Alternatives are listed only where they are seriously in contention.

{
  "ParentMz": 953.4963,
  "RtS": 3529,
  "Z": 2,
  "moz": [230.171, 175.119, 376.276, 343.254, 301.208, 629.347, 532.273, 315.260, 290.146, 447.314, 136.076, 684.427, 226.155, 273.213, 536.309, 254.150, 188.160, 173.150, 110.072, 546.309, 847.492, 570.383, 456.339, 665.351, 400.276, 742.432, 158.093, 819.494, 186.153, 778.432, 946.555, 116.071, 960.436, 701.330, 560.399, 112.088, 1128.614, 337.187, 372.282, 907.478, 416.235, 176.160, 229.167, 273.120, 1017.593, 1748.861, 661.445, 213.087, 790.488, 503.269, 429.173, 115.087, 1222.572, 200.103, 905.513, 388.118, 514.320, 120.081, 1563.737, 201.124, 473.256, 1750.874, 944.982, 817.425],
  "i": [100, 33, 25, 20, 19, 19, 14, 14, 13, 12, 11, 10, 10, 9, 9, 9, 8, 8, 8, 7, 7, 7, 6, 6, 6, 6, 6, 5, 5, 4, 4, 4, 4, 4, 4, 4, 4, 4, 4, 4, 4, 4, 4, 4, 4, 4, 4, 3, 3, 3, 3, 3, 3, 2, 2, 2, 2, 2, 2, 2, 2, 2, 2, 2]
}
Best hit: [+229.1629]-LLNNYVAQNDIEDR (confidence 90%)
PTMs: a TMT 6/10/11-plex tag on the N-terminus
Theoretical neutral mass: 1904.9795 Da
Share of listed intensity explained: 53%
Cleavages seen: 10 of 13
Protein: Inter-alpha-trypsin inhibitor heavy chain H5 (Itih5, Q8BJD1)
Observed mass: 1904.978 Da
Assignments: immonium R-NH3 at 112.088; immonium Y at 136.076; y1-NH3+ at 158.093; y1+ at 175.119; whole tag at 230.171; y2-NH3+ at 273.120; y2+ at 290.146; a1+ at 315.260; b1+ at 343.254; AQND internal at 429.173; b2+ at 456.339; y4+ at 532.273; b3+ at 570.383; b4+ at 684.427; a5+ at 819.494; b5+ at 847.492; precursor-NH3++ at 944.982; b6+ at 946.555; y8+ at 960.436; b7+ at 1017.593; y10+ at 1222.572; y13+ at 1563.737

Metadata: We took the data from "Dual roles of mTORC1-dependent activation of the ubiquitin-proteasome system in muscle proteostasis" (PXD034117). The sample derives from Mus musculus. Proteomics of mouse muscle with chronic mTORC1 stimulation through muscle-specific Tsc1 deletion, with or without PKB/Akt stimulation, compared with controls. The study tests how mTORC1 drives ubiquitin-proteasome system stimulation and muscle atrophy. Sample details: material: skeletal muscle. The protease here was trypsin. Measured on Q Exactive HF.